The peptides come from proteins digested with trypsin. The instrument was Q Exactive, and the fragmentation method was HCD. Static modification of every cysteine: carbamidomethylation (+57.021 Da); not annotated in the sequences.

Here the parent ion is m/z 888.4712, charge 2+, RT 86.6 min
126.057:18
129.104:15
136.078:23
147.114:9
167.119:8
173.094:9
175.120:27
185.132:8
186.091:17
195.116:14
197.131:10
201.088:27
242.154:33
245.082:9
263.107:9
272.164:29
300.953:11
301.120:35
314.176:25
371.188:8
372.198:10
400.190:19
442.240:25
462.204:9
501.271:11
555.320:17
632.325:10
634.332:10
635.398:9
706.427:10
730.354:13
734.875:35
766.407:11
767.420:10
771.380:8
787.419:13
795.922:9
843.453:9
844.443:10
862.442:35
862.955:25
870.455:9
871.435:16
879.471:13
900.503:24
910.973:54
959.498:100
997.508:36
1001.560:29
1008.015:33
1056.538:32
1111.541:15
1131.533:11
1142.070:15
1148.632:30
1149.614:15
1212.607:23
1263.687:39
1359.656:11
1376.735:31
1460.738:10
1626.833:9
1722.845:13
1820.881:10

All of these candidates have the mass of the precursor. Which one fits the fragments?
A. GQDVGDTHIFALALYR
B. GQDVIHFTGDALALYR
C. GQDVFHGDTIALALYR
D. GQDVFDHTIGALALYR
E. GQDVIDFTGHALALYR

Answer: E, GQDVIDFTGHALALYR.

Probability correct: 99%
Annotated peaks: 136.078 imm. Y | 175.120 y1 | 186.091 b2 | 301.120 b3 | 400.190 b4 | 442.240 y8-NH3^2+ | 501.271 y9^2+ | 632.325 y11^2+ | 635.398 y5 | 706.427 y6 | 787.419 y14-NH3^2+ | 795.922 y14^2+ | 879.471 precursor-H2O^2+ | 900.503 y8 | 1001.560 y9 | 1148.632 y10 | 1376.735 y12